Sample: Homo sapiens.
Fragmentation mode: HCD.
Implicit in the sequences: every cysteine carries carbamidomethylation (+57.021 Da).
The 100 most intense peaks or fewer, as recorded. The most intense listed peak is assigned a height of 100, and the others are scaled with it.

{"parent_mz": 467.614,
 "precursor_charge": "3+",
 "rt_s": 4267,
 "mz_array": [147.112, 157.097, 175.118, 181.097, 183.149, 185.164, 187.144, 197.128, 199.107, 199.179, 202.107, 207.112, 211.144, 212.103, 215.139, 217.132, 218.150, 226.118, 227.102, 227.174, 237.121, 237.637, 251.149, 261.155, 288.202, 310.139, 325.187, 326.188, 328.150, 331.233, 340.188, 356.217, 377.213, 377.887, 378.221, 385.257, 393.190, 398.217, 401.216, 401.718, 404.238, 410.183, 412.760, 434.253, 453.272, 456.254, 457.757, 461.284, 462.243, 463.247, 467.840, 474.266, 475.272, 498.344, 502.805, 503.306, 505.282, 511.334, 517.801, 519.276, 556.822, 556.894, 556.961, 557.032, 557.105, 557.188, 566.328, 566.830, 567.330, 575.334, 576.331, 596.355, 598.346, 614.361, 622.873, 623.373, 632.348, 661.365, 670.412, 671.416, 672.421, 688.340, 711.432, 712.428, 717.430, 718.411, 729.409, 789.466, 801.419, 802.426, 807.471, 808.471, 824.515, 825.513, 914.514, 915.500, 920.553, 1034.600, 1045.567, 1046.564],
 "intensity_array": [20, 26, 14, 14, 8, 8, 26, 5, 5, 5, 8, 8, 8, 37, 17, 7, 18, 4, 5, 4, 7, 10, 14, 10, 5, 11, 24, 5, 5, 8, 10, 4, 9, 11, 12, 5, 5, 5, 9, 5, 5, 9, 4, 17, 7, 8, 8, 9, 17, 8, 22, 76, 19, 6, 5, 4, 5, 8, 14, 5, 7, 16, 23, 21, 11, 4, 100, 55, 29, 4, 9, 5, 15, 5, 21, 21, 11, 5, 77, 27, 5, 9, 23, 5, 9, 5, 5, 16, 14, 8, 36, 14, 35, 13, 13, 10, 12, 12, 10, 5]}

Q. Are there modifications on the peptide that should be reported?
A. No, there is none to report.

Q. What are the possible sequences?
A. GVLPNIHPELLAK
Estimated probability: 99%

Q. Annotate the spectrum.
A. y1 at 147.11, y2 at 218.15, y3 at 331.23, y6 at 670.41, y7 at 807.47, y7^2 at 404.24, y8 at 920.55, y9 at 1034.60, y9^2 at 517.80, y10^2 at 566.33, y10^3 at 377.89, y11^2 at 622.87, b2 at 157.10, y7-H2O at 789.47, y11-NH3^2 at 614.36, int. LPN at 325.19, int. PEL at 340.19, int. ELL at 356.22, int. PELL at 453.27, int. PNIH at 462.24, int. PNIHPE at 688.34, int. LPN M+1 at 326.19, y10^3 M+1 at 378.22, int. PNIH M+1 at 463.25, y10^2 M+1 at 566.83, y10^2 M+2 at 567.33, y11^2 M+1 at 623.37, y6 M+1 at 671.42, y6 M+2 at 672.42, y7 M+1 at 808.47